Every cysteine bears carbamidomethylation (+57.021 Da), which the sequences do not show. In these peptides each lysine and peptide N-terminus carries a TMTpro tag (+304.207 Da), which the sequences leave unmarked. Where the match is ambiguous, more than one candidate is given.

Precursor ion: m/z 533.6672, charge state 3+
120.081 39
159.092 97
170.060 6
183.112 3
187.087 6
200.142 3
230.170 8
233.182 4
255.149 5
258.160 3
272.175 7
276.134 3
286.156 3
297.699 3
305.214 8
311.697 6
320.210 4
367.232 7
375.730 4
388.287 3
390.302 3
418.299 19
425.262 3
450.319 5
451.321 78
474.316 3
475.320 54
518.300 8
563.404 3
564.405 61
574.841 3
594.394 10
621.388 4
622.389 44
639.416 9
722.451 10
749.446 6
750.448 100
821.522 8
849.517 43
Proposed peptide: LGFQVWLK, confident, 99%
Modifications: only the fixed ones; Chemical formula: C66[13C]14H125N13[15N]4O16; Theoretical neutral mass: 1597.9841 Da; Error: -2.7 ppm; Matched intensity: 85%; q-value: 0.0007; From protein: Transgelin (TAGLN, Q01995); Measured neutral mass: 1597.980 Da; Residues the ladder does not order: none
Assigned peaks:
* 120.081 = imm(F)
* 159.092 = imm(W)
* 258.160 = internal-VW-CO
* 276.134 = internal-FQ
* 286.156 = internal-VW
* 305.214 = intact tag
* 367.232 = y3-NH3++
* 390.302 = a1
* 418.299 = b1
* 451.321 = y1
* 475.320 = b2
* 564.405 = y2
* 594.394 = a3
* 622.389 = b3
* 722.451 = a4
* 750.448 = b4
* 821.522 = a5
* 849.517 = b5

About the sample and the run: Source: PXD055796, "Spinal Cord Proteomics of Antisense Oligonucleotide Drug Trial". Sample: Homo sapiens. Proteins were proteolysed with trypsin. Instrument: Orbitrap Astral (fragmentation by HCD).